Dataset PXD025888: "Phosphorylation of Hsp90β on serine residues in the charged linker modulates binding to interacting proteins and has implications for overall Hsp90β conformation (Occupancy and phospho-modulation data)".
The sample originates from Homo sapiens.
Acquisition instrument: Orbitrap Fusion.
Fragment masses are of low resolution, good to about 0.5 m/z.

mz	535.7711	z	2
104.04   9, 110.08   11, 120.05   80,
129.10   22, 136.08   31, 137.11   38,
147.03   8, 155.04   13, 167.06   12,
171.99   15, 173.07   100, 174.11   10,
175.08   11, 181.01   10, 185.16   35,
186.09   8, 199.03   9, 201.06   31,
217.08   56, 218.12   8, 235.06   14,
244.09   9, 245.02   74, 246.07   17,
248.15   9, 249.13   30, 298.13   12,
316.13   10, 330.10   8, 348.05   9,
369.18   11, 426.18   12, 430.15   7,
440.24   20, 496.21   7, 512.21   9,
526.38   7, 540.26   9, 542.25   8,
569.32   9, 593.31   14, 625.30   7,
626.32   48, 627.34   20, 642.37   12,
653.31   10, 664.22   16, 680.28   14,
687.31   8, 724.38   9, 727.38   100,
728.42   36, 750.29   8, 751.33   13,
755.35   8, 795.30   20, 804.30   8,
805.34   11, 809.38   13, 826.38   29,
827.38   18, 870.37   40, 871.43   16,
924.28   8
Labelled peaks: y1 (185.16), y2 (298.13), y3 (369.18), y4 (440.24), y5 (569.32), y6 (626.32), y7 (727.38), y8 (826.38), b2 (245.02), y1-H2O (167.06), y8-NH3 (809.38), b8-H2O (755.35), a2 (217.08), a3 (316.13), y6+i (627.34), y7+i (728.42), y8+i (827.38)
Call: DEVTGEAALR[+10.0083]
Estimated confidence: very high, 99%
Mods: a heavy SILAC label on R10 | Formula: C37[13C]6H73N9[15N]4O18 | Precursor mass error: -0.3 ppm | Matched intensity: 40% | Species: Homo sapiens | Order taken from the database: D1-E2